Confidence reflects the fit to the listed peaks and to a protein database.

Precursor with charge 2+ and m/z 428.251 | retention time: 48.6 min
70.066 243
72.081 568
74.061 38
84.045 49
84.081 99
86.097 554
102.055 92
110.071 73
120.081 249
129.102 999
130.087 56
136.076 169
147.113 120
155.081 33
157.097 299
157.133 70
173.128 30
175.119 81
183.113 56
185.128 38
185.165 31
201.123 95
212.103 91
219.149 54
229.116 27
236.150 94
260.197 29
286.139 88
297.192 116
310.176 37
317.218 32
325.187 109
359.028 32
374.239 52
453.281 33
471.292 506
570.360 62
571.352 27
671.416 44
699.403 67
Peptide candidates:
#1 GVEVPGGLK [almost certain, 99%]
Modified residues: none; Molecular formula: C38H66N10O12; Calculated mass: 854.4862 Da; Intensity explained: 79%; Bond coverage: 7 of 8; Neutral mass: 854.487 Da
Fragment ions:
70.066 243 immonium P
72.081 568 immonium V
74.061 38 ?
84.045 49 immonium E-H2O
84.081 99 immonium K-NH3
86.097 554 immonium L/I
102.055 92 immonium E
110.071 73 ?
120.081 249 ?
129.102 999 a_2
130.087 56 y_1-NH3
136.076 169 ?
147.113 120 y_1
155.081 33 int. PG
157.097 299 b_2
157.133 70 ?
173.128 30 ?
175.119 81 ?
183.113 56 ?
185.128 38 ?
185.165 31 ?
201.123 95 int. VE-CO
212.103 91 int. PGG
219.149 54 ?
229.116 27 int. VE
236.150 94 y_5++
260.197 29 y_2
286.139 88 b_3
297.192 116 ?
310.176 37 ?
317.218 32 y_3
325.187 109 int. PGGL
359.028 32 ?
374.239 52 y_4
453.281 33 ?
471.292 506 y_5
570.360 62 y_6
571.352 27 ?
671.416 44 ?
699.403 67 y_7

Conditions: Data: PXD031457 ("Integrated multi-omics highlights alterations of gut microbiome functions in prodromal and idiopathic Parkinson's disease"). Sample details: organism: human gut metagenome; material: feces. Proteolysis: trypsin. The instrument used was Q Exactive HF.